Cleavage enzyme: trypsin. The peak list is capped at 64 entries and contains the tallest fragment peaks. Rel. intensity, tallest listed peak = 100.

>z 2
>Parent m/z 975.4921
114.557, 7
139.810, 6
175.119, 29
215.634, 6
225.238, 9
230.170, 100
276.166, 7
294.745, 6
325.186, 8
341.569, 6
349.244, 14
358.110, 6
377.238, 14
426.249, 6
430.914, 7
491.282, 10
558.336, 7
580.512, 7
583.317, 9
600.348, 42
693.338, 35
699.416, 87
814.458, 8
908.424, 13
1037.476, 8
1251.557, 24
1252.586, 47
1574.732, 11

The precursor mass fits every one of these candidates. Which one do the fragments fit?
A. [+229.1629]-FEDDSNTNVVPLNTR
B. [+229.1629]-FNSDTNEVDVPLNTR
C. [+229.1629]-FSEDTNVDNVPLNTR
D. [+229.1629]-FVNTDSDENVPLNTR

B; [+229.1629]-FNSDTNEVDVPLNTR.

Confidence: 99%
Ion assignments:
230.17	intact tag
699.42	y6
600.35	y5
693.34	b4
175.12	y1
1251.56	b9
377.24	b1
349.24	a1
908.42	b6
491.28	b2
583.32	y5-NH3
1037.48	b7
325.19	internal-PLN
276.17	y2